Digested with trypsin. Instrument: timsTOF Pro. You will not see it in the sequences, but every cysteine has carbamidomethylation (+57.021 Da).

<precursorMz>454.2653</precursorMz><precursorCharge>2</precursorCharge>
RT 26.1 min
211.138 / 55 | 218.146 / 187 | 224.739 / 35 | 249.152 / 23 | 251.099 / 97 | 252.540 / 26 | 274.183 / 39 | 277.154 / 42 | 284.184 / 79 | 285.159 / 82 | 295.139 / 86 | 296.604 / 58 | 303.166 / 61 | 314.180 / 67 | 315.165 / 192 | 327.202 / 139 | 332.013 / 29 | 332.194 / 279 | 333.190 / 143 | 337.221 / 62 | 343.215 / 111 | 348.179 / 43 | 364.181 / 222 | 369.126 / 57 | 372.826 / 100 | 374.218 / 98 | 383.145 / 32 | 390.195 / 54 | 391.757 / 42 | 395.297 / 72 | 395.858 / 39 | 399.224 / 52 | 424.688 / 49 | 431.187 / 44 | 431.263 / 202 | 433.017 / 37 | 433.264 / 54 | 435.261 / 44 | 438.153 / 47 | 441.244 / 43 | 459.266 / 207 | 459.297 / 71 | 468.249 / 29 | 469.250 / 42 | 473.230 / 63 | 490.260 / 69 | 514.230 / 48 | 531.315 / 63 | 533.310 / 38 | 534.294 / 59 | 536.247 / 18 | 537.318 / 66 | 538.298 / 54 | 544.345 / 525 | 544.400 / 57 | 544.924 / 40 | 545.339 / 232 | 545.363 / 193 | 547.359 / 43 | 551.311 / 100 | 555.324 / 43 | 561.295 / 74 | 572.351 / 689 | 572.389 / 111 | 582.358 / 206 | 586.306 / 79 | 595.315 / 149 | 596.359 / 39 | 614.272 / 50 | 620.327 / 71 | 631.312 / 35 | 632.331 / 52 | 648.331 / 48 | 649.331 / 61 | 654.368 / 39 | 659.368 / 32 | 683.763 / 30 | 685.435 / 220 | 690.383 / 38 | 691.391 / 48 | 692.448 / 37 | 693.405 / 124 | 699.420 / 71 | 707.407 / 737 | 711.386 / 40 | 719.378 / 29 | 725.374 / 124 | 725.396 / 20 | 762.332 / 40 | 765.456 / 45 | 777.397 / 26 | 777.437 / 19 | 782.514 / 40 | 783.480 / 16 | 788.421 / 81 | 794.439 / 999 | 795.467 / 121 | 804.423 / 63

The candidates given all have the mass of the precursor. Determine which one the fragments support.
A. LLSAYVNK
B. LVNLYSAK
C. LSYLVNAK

C, LSYLVNAK.

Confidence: confident
Annotation:
- y7, 794.44
- y6, 707.41
- y5, 544.35
- y3, 332.19
- b3, 364.18
- b4-H2O, 459.27
- y4, 431.26
- y3-NH3, 315.17
- y2, 218.15
- LVN internal, 327.20
- y3-H2O, 314.18
- b6, 690.38